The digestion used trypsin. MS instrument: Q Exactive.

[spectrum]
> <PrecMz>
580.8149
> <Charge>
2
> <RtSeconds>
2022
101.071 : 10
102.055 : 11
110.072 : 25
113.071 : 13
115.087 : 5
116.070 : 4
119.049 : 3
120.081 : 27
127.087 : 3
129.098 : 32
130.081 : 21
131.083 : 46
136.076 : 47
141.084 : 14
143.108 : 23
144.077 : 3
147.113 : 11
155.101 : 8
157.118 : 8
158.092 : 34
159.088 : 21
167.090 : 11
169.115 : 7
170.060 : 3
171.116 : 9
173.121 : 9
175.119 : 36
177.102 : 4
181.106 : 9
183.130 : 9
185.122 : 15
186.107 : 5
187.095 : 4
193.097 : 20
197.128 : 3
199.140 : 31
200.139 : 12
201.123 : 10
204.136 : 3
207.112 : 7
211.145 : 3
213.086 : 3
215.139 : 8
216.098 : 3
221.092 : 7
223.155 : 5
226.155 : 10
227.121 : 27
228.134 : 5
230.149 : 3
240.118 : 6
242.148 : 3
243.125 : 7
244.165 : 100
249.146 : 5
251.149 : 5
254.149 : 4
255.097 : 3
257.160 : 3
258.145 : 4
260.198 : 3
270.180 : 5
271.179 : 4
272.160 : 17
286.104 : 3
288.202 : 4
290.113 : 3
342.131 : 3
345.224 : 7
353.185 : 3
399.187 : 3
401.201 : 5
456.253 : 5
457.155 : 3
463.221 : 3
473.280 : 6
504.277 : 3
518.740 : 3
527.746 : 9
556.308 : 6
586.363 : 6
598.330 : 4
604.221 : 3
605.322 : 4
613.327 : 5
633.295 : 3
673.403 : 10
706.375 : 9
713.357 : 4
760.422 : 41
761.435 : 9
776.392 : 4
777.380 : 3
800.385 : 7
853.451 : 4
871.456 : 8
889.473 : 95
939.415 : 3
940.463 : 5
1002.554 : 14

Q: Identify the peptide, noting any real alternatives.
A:
1. (+57.02)-TLESSIQGLR - 0.85
2. anything else - 0.15

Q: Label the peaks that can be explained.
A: a2 = 244.165, y8 = 889.473, a1 = 131.083, y7 = 760.422, y1 = 175.119, y1-NH3 = 158.092, b2 = 272.160, y9 = 1002.554, imm(E) = 102.055, imm(Q) = 101.071, y6 = 673.403, y8-H2O = 871.456, y3 = 345.224, y5 = 586.363, y4 = 473.280, y4-NH3 = 456.253, b3 = 401.201, b2-H2O = 254.149, y2 = 288.202, y2-NH3 = 271.179

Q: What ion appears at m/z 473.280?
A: m/z 473.280 represents y4, namely the last 4 residues (QGLR), charge 1+.

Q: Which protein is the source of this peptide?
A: Actin-related protein 2/3 complex subunit 1A (ARPC1A, Q92747), residues 359 to 368.

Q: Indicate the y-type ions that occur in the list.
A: y1, y2, y3, y4, y5, y6, y7, y8 and y9.

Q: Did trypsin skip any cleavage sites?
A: The peptide contains none.